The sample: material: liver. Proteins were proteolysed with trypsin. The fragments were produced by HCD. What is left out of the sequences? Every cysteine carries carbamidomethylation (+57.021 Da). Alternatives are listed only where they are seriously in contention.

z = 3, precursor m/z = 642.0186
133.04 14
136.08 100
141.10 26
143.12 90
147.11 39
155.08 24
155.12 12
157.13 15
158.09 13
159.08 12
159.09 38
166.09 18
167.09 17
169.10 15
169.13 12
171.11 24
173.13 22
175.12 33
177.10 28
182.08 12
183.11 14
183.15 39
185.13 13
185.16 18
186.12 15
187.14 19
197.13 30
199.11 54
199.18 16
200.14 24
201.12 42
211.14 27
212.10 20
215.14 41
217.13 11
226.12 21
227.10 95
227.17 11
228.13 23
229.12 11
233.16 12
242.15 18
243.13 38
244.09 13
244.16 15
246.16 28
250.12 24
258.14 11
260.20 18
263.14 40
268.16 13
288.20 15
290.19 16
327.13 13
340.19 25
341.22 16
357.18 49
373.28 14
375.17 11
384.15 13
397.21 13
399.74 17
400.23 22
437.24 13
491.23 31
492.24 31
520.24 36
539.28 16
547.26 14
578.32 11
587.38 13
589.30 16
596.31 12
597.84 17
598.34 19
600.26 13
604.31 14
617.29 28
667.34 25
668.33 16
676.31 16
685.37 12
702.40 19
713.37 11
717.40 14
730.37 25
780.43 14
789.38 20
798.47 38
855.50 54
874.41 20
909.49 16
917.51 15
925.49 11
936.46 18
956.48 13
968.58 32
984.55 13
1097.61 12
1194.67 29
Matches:
* LENYPIPELGPNDVLLK (almost certain, 99%)
Modifications: none
Formula: C89H142N20O27
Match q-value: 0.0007
Neutral mass: 1923.034 Da
Order not fixed by the main ion series: L1-E2, P11-N12, D13-V14
Marked peaks: 136.08: Imm-Y; 147.11: y1; 187.14: y3^2; 215.14: a2; 243.13: b2; 260.20: y2; 268.16: internal-LGP; 327.13: internal-PND; 340.19: internal-IPE; 357.18: b3; 373.28: y3; 375.17: internal-NYP; 384.15: internal-GPND; 397.21: internal-PELG; 399.74: y7^2; 437.24: internal-PIPE; 492.24: a4; 520.24: b4; 539.28: internal-PNDVL; 587.38: y5; 589.30: a5; 597.84: y11^2; 600.26: b5-NH3; 617.29: b5; 730.37: b6; 798.47: y7; 855.50: y8; 956.48: b8; 968.58: y9; 1097.61: y10; 1194.67: y11